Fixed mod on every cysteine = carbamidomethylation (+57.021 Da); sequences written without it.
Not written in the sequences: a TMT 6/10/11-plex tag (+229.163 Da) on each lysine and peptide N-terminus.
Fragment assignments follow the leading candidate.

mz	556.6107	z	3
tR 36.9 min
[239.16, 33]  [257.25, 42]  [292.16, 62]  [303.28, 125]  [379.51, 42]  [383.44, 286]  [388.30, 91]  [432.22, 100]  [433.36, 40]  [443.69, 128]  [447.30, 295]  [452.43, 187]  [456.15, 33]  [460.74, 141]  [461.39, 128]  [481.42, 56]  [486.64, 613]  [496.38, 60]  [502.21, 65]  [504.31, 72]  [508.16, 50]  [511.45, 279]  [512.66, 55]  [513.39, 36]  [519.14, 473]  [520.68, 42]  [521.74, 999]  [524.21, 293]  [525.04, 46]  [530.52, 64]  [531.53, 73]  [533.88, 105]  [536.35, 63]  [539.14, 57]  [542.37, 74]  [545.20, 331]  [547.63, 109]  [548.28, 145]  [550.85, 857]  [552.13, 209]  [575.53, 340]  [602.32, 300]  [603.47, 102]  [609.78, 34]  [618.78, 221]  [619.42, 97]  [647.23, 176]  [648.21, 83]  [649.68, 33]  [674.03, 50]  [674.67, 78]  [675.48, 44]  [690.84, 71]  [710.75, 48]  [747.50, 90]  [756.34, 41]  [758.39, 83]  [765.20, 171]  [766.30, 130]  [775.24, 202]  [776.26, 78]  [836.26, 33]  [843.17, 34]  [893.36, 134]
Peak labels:
432.22  y3
519.14  y4
647.23  y5
775.24  y6
388.30  y6²⁺
452.43  y7²⁺
533.88  y8²⁺
602.32  b4
765.20  b5
893.36  b6
447.30  b6²⁺
511.45  b7²⁺
575.53  b8²⁺
618.78  b9²⁺
747.50  b11²⁺
550.85  precursor-H2O³⁺
433.36  y3 iso1
603.47  b4 iso1
648.21  y5 iso1
776.26  y6 iso1
What it could be:
1. DGSLYQQQSEQR | firm
Modifications: only the fixed ones; Elemental formula: C66[13C]4H111N20[15N]O26; Calculated mass: 1666.8114 Da; Matched intensity: 45%; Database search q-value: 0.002; Protein match: Mitogen-activated protein kinase kinase kinase kinase 3 (Map4k3, Q99JP0); Taxon: Mus musculus; Order not fixed by the main ion series: D1-L4, E10-Q11

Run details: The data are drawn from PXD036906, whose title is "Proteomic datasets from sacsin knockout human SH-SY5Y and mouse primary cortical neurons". Taxon: Mus musculus. Proteolysis was carried out with trypsin. Fragmentation type: CID. Fragment tolerance: 0.5 m/z.